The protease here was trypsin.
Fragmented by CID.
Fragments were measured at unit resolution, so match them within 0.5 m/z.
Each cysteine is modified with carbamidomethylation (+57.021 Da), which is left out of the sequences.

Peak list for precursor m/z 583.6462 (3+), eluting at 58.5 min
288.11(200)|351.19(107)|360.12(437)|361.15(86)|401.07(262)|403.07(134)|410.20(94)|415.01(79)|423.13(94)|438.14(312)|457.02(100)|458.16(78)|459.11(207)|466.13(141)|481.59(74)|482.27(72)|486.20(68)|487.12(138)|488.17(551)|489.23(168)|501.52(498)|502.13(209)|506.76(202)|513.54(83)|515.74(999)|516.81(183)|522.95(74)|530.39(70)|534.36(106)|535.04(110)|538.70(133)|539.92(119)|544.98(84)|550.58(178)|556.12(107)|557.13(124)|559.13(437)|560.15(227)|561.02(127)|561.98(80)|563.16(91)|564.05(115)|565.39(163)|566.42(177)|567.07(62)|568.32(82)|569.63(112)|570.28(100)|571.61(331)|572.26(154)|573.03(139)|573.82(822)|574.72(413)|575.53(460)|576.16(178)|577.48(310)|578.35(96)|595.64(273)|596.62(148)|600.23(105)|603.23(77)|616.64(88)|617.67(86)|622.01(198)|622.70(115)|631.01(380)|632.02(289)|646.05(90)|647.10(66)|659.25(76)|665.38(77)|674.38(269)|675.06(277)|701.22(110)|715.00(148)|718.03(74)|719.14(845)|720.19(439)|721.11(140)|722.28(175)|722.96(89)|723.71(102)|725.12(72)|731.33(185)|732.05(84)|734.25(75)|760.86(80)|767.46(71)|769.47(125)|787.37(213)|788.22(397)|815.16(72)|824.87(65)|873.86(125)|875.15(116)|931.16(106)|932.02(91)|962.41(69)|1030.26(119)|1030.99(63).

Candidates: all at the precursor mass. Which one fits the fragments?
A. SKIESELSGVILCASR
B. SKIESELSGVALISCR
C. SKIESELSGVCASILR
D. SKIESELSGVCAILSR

C, namely SKIESELSGVCASILR. The number of matched b and y ions is 21 for A, 21 for B, 28 for C and 24 for D.

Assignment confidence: near certain
Identified fragments: b10^2 (515.74); y6 (719.14); y4 (488.17); y6+i (720.19); y6^2 (360.12); y5 (559.13); b15^2 (788.22); b12^2 (631.01); y8^2 or b8^2 (438.14); p-H2O^3 (577.48); b11^2 (595.64); y3 (401.07); b7 (787.37); y2 (288.11); b14^2 (731.33); y4+i (489.23); b9^2 (466.13); b10 (1030.26); y9^2 (481.59); y14^2 (767.46); y9 (962.41)